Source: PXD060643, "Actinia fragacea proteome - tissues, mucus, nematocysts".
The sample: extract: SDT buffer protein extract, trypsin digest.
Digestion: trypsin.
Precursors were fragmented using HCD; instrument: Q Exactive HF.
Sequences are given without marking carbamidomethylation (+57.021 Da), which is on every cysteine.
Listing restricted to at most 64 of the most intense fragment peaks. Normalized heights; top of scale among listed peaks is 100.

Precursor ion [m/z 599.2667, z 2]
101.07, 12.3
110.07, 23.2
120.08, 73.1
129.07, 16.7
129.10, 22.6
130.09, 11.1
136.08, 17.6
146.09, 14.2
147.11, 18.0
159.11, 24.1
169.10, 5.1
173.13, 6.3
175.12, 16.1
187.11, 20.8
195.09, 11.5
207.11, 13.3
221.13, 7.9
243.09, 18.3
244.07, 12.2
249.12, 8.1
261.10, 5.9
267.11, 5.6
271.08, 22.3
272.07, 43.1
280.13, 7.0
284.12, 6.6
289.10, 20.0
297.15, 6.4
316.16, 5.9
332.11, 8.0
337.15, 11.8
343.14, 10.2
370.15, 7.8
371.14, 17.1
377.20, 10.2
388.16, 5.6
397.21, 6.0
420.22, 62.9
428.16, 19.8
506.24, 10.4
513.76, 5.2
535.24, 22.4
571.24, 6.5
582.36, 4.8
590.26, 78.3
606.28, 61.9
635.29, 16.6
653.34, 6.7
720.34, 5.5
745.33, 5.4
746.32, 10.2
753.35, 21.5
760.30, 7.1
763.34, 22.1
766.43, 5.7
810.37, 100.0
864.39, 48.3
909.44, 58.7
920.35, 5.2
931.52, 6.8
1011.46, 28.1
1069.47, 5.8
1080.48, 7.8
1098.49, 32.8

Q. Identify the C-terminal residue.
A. Arginine (R).

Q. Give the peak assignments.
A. 175.12 (y1 +R); 420.22 (y4 +GST); 535.24 (y5 +D); 606.28 (y6 +A); 753.35 (y7 +F); 810.37 (y8 +G); 909.44 (y9 +V); 1069.47 (y10 +C); 289.10 (b2 +QC); 388.16 (b3 +V); 271.08 (b2-H2O); 272.07 (b2-NH3); 370.15 (b3-H2O); 371.14 (b3-NH3); 428.16 (b4-NH3); 760.30 (b7-H2O); 101.07 (a1); 261.10 (a2); 590.26 (prec-H2O^2+); 120.08 (imm(F))

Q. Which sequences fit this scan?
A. QCVGFADGSTR
Match confidence: 99%

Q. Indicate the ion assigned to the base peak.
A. The peak at m/z 810.37 is the ion y8, which here means the last 8 residues (GFADGSTR), charge 1+.